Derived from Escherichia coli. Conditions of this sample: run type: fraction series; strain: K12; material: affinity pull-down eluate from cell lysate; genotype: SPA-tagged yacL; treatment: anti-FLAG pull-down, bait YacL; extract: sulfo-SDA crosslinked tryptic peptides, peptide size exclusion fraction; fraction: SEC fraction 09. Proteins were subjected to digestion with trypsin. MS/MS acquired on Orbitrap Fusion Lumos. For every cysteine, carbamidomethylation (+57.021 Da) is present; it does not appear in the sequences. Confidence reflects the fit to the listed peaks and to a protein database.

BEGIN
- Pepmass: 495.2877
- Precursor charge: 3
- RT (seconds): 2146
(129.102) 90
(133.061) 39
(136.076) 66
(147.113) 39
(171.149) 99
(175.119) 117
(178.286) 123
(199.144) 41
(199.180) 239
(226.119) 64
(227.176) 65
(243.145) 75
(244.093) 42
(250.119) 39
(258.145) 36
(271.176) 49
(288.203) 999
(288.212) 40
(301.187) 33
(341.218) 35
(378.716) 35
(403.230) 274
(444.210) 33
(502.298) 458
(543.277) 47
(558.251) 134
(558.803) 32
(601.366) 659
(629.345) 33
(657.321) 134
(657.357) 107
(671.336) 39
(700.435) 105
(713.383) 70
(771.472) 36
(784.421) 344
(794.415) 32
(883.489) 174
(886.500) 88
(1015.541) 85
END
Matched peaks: y(1)+ 175.119; y(2)+ 288.203; y(3)+ 403.230; y(4)+ 502.298; y(5)+ 601.366; y(5)++ 301.187; y(6)+ 700.435; y(7)+ 771.472; y(8)+ 886.500; y(9)+ 1015.541; y(11)++ 629.345; b(2)+ 227.176; b(3)+ 341.218; b(6)+ 713.383; b(7)+ 784.421; b(8)+ 883.489; y(2)-NH3+ 271.176; a(2)+ 199.180; VV-CO internal 171.149; VV internal 199.144; NK internal 243.145; KE internal 258.145; KEDA internal 444.210
Matches:
1) LINKEDAVVVDLR	0.99
Modified residues: none | Formula: C65H114N18O21 | Monoisotopic mass: 1482.8406 Da | Bond coverage: 11 of 12 | From protein: Uncharacterized protein YibN (yibN, P0AG29) | Location: 48-60 | Taxon: Escherichia coli | Precursor neutral mass: 1482.841 Da | Order taken from the database: none